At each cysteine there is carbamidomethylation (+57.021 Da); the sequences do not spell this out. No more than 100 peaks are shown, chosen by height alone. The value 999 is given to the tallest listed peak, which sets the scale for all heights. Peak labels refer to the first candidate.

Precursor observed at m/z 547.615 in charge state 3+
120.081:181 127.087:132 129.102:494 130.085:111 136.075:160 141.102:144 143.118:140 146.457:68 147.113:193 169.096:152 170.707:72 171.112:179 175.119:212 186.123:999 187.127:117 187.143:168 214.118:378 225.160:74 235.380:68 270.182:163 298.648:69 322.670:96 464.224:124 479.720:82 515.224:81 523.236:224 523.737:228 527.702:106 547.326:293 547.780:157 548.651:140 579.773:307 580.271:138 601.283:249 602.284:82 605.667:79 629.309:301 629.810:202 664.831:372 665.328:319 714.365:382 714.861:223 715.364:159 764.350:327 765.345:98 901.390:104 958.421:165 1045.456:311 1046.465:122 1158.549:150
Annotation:
ion	m/z
y_1	175.119
y_4	464.224
y_5	601.283
y_6	764.350
y_7	901.390
y_8	958.421
y_8^2	479.720
y_9	1045.456
y_9^2	523.236
y_10	1158.549
y_10^2	579.773
y_11^2	629.309
y_12^2	664.831
y_13^2	714.365
b_2	214.118
a_2	186.123
int. VA-CO	143.118
int. VA	171.112
int. VVA	270.182
immonium Y	136.075
a_2+i	187.127
y_9^2+i	523.737
y_10^2+i	580.271
y_5+i	602.284
y_11^2+i	629.810
y_12^2+i	665.328
y_13^2+i	714.861
y_13^2+2i	715.364
y_9+i	1046.465
Candidate peptides:
  NVVAVLSGHYHSAMR | 99%
Elemental formula: C71H113N23O20S; Calculated monoisotopic mass: 1639.8253 Da; Backbone bonds with an ion: 11 of 14; Protein match: Exported phosphohydrolase (BATR1942_15425, A0ABM5M1R6); Residues: 1116-1130; Taxon: Bacillus atrophaeus

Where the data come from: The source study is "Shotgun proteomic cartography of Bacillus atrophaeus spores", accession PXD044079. organism=Bacillus atrophaeus ATCC 9372. Spore proteins briefly migrated on SDS-PAGE, excised as a single band, trypsin digested, and analysed by LC-MS/MS on a Q Exactive HF. Experimental condition: strain: ATCC 9372; material: spores; extract: SDS-PAGE single band, trypsin digest. The protease used was trypsin. Mass spectrometer: Q Exactive HF.